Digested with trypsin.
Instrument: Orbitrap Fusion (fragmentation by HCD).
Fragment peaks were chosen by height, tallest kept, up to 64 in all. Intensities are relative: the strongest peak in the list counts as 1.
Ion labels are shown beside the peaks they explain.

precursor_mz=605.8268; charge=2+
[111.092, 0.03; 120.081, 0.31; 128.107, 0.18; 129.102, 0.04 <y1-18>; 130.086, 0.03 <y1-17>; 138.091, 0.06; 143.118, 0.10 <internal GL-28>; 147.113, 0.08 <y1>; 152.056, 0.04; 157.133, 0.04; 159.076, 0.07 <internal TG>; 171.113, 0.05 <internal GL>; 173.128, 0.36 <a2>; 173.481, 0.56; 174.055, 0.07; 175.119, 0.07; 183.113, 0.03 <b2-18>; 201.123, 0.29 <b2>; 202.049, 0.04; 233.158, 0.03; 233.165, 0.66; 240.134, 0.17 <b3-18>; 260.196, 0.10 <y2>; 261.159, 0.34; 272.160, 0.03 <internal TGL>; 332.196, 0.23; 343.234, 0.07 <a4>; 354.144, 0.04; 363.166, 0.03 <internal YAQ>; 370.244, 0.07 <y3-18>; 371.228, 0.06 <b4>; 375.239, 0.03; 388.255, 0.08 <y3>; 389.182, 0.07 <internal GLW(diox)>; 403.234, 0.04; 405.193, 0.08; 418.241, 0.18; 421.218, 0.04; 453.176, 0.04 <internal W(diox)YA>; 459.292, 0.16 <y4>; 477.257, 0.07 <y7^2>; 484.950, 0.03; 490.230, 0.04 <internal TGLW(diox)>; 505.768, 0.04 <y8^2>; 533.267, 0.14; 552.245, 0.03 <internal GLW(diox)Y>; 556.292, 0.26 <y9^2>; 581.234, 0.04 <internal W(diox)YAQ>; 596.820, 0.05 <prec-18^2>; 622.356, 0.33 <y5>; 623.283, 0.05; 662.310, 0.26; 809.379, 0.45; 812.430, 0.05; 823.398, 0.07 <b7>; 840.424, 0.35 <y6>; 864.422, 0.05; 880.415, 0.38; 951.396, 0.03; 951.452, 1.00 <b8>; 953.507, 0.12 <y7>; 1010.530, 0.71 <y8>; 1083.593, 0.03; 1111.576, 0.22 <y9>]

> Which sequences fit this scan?
VTGLW(diox)YAQLK
Probability correct: 90%

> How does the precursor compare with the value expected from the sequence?
With a calculated m/z of 605.8270, the error comes to -0.3 ppm.

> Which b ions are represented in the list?
b2, b4, b7 and b8.